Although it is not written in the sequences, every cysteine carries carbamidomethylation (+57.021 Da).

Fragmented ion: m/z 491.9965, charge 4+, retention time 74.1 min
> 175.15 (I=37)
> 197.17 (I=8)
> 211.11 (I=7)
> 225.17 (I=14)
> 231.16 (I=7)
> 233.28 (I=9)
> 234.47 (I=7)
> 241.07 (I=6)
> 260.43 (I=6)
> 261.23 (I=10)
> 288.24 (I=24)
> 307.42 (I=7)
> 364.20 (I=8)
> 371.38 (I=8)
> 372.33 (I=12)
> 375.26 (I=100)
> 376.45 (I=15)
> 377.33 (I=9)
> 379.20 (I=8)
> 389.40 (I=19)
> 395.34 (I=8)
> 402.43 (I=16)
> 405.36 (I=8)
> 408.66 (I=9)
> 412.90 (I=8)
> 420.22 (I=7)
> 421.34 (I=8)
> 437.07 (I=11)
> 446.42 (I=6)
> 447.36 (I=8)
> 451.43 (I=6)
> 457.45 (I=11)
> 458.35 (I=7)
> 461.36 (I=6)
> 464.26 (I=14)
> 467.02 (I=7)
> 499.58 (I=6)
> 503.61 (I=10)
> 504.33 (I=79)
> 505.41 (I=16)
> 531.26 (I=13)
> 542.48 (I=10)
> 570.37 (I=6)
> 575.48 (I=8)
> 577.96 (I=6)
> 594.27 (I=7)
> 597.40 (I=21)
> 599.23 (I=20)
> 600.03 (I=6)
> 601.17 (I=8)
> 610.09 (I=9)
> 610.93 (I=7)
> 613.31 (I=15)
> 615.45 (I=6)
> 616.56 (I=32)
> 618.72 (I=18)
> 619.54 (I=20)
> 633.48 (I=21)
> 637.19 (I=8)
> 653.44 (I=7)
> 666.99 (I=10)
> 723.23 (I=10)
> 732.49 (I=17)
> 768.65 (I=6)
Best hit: unknown
Neutral mass: 1963.957 Da

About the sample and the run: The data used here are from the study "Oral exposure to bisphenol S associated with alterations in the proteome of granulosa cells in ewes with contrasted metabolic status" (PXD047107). Material from Ovis aries was analysed. Sample conditions: strain: Ile-de-France; material: granulosa cells from preovulatory follicles; fraction: gel band 3. Proteins were proteolysed with trypsin. Instrument for these spectra: LTQ Orbitrap Velos. Expect fragment mass errors of up to 0.5 m/z.